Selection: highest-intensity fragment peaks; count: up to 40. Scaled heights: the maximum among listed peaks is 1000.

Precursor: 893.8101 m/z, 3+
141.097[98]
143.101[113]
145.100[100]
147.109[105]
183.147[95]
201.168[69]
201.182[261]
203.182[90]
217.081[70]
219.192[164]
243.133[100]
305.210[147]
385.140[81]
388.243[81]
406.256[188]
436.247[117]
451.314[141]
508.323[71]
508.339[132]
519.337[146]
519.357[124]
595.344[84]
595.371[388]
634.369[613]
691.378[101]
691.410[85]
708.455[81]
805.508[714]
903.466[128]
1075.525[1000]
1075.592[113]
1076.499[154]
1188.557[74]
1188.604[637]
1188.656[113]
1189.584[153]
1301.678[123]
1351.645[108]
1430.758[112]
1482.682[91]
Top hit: (+304.21)-TLDGPDGDLLEVSEEPLSGK(+304.21)
ID confidence: 99%
Elemental formula: C102[13C]14H191N27[15N]2O42
Calculated mass: 2678.4112 Da
Matched intensity: 64%
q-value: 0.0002
Source protein: Raftlin, lipid raft linker 1 (RFTN1, A0ABI7YLI6)
Matched peaks:
217.081 int. SE
243.133 int. LE
305.210 intact tag
406.256 b1
451.314 y1
508.339 y2
519.337 b2
595.371 y3
634.369 b3
708.455 y4
805.508 y5
903.466 b6
1075.525 b8
1188.604 b9
1301.678 b10
1430.758 b11

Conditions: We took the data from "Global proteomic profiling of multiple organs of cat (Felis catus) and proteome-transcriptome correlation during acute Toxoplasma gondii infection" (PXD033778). This one is from Felis catus. Conditions of this sample: time: 7 days post-infection. The peptides come from proteins digested with trypsin. Spectra from TripleTOF 5600.